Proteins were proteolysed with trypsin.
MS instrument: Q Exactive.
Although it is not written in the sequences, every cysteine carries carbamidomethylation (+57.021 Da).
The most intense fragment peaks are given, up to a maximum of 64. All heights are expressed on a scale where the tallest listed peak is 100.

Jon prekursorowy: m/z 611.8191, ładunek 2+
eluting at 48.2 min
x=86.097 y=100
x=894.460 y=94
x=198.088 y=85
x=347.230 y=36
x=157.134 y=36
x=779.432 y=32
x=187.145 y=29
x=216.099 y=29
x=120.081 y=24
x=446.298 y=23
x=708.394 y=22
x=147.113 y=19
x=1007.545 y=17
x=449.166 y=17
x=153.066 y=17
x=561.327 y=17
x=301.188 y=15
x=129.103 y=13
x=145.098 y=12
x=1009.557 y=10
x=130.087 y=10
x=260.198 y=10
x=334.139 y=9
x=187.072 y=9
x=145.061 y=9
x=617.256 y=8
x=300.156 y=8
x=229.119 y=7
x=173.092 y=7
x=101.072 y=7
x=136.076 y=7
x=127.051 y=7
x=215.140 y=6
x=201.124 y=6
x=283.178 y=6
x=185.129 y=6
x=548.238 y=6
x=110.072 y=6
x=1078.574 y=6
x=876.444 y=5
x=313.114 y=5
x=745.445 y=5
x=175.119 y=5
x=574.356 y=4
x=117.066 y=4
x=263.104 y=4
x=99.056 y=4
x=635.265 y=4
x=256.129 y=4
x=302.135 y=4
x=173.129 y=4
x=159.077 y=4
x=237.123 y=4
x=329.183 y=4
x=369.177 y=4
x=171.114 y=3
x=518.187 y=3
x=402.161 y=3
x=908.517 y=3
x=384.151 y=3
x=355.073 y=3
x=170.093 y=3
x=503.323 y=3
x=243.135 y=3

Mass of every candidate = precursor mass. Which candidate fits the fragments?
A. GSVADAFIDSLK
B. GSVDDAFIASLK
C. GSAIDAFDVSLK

It's C: GSAIDAFDVSLK. b and y ions matched to peaks: 5 for A, 5 for B and 13 for C.

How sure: 0.99
Fragment assignments: 147.113 [y1] | 260.198 [y2] | 347.230 [y3] | 446.298 [y4] | 561.327 [y5] | 708.394 [y6] | 779.432 [y7] | 894.460 [y8] | 1007.545 [y9] | 1078.574 [y10] | 145.061 [b2] | 216.099 [b3] | 329.183 [b4] | 129.103 [y1-H2O] | 130.087 [y1-NH3] | 876.444 [y8-H2O] | 127.051 [b2-H2O] | 198.088 [b3-H2O] | 117.066 [a2] | 301.188 [a4] | 157.134 [int. AI-CO] | 159.077 [int. SA] | 173.129 [int. SL-CO] | 185.129 [int. AI] | 187.072 [int. DA] | 201.124 [int. SL] | 229.119 [int. ID] | 263.104 [int. FD] | 300.156 [int. AID] | 302.135 [int. DVS] | 334.139 [int. DAF] | 449.166 [int. DAFD] | 86.097 [imm. L/I] | 120.081 [imm. F]